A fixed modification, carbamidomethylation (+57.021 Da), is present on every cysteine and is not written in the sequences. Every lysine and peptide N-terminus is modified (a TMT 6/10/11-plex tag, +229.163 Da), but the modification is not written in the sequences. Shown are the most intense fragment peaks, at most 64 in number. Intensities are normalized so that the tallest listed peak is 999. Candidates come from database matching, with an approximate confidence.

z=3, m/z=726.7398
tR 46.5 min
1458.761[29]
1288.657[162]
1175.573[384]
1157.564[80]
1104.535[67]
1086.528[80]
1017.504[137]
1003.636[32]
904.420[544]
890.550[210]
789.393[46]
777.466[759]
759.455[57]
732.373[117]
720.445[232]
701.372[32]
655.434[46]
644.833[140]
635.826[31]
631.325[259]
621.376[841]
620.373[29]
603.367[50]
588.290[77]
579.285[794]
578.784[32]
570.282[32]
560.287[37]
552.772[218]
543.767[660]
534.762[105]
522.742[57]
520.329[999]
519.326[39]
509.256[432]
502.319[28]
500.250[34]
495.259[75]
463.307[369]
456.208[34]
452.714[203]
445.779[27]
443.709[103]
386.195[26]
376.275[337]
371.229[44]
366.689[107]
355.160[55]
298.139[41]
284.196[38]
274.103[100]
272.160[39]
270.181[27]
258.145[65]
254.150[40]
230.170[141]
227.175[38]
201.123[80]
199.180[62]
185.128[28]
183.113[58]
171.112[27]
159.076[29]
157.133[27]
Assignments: 157.133 = internal AI-CO | 159.076 = internal TG | 171.112 = internal IG | 183.113 = internal IS-H2O | 185.128 = internal AI | 199.180 = internal II-CO | 201.123 = internal IS | 227.175 = internal II | 230.170 = cleaved tag | 254.150 = internal ISA-H2O | 258.145 = internal GVT | 270.181 = internal IGV | 272.160 = internal ISA | 274.103 = internal TGD | 284.196 = internal IIG | 371.229 = internal IGVT | 376.275 = y1 | 445.779 = y7++ | 463.307 = y2 | 502.319 = y8++ | 520.329 = y3 | 560.287 = b3 | 603.367 = y4-H2O | 621.376 = y4 | 631.325 = b4 | 720.445 = y5 | 732.373 = b5 | 759.455 = y6-H2O | 777.466 = y6 | 789.393 = b6 | 890.550 = y7 | 904.420 = b7 | 1003.636 = y8 | 1017.504 = b8 | 1086.528 = b9-H2O | 1104.535 = b9 | 1157.564 = b10-H2O | 1175.573 = b10 | 1288.657 = b11 | 1458.761 = b13
Rank 1: DNTATGDISAIIGVTGSK, very strong
Elemental formula: C87[13C]8H162N22[15N]2O33
Share of listed intensity explained: 66%
Bond coverage: 15 of 17
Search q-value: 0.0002
Organism: Oceanidesulfovibrio marinus
Residues the ladder does not order: D1-T3

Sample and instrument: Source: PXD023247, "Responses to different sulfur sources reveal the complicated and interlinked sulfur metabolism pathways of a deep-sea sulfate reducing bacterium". organism=Oceanidesulfovibrio marinus. Proteolysis: trypsin. The peptide ions were fragmented by HCD; the mass spectrometer was Q Exactive Plus.